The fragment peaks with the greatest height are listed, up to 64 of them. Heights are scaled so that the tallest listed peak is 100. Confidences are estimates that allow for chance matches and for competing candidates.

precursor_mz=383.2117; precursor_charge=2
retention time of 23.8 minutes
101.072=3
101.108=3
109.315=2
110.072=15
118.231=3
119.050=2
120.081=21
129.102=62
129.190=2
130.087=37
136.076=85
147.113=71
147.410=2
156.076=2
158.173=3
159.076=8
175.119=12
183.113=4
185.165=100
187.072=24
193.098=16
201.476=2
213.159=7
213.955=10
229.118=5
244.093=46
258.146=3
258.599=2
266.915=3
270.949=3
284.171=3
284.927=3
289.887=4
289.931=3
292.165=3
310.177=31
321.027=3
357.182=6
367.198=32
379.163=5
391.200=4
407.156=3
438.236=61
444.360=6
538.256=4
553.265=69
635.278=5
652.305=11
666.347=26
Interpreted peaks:
147.11,y1 +K
310.18,y2 +Y
367.20,y3 +G
438.24,y4 +A
553.27,y5 +D
666.35,y6 +I
213.16,b2 +VI
129.10,y1-H2O
130.09,y1-NH3
292.17,y2-H2O
185.17,a2
159.08,internal-DA-CO
187.07,internal-DA
229.12,internal-ID
244.09,internal-DAG
407.16,internal-DAGY
101.11,K immonium
136.08,Y immonium
Possible identities: {"VIDAGYK": "99%"}
PTMs: none
Molecular formula: C35H56N8O11
Share of listed intensity explained: 80%
Bond coverage: 6 of 6
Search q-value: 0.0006
Order not shown by the fragments: none

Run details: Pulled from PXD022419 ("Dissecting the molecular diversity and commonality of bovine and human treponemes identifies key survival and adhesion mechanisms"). Conditions of this sample: material: cell pellet. The proteins underwent trypsin digestion. Instrument used: Q Exactive.